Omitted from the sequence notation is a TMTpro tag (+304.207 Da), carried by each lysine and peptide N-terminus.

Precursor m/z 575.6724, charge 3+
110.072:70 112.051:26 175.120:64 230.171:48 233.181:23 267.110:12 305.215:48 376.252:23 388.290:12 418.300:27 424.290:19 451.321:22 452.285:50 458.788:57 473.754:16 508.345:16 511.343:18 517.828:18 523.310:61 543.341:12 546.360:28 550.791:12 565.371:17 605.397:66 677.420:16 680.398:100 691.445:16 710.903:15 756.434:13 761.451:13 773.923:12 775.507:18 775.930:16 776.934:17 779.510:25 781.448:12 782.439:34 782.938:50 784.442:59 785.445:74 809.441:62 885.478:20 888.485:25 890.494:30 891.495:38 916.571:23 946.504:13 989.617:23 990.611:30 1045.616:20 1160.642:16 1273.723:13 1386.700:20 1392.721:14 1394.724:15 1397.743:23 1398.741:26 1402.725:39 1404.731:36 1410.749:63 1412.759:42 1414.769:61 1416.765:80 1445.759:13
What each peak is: 110.07 immonium H, 175.12 y1+, 305.22 tag ion, 424.29 a1+, 452.29 b1+, 458.79 y5++, 473.75 b5++, 523.31 y6++, 550.79 b7-H2O++, 565.37 b2+, 605.40 int. ATK, 680.40 b3+, 691.45 y3-NH3+, 779.51 y4+, 781.45 a4+, 809.44 b4+, 916.57 y5+, 946.50 b5+, 1045.62 y6+, 1160.64 y7+, 1273.72 y8+
Call: FIDEHATKR [99%]
Error: +5.1 ppm
Backbone bonds with an ion: 6 of 8
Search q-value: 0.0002
Protein: Protein disulfide-isomerase A4 (Pdia4, P08003)
Location: 623-631
Precursor neutral mass: 1723.995 Da

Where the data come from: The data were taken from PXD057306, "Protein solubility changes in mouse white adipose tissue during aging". The sample derives from Mus musculus. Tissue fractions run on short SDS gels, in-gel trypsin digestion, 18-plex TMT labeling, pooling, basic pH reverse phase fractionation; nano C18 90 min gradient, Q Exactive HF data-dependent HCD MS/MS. Sample details: run type: fraction series; material: white adipose tissue; fraction: basic pH reverse phase fraction 34. The peptides come from proteins digested with trypsin. How were the spectra acquired? On Q Exactive HF, using HCD.